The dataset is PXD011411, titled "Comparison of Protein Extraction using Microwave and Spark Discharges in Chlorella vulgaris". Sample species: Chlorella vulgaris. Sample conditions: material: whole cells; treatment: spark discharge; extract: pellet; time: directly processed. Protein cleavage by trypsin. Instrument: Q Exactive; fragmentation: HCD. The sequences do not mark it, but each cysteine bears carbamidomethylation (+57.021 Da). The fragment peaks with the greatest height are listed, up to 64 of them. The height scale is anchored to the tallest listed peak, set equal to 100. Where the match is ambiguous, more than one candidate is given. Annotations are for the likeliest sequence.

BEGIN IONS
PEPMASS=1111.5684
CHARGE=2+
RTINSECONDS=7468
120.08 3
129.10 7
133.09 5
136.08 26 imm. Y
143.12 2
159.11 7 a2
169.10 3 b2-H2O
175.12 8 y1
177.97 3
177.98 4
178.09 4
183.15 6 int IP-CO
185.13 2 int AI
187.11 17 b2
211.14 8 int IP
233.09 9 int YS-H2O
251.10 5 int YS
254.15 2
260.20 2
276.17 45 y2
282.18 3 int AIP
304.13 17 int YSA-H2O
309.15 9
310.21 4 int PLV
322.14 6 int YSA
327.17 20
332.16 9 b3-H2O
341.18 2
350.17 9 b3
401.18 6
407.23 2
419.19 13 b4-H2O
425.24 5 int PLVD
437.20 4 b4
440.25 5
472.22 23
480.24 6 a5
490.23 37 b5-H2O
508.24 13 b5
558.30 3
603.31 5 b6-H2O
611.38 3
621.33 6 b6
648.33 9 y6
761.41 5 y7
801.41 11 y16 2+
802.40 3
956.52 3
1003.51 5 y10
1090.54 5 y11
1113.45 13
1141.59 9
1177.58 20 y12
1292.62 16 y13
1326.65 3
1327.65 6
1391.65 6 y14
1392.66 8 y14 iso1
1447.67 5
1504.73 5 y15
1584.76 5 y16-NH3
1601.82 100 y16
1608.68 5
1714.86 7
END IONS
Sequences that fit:
1) SVYSAIPLVDSSGNALGSLDTR, probability 99%
PTMs: none
Molecular formula: C95H156N26O35
Share of listed intensity explained: 75%
Bonds covered: 15 of 21
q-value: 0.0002
Protein match: Uncharacterized protein (D9Q98_007255, A0A9D4YVF5)
Organism: Chlorella vulgaris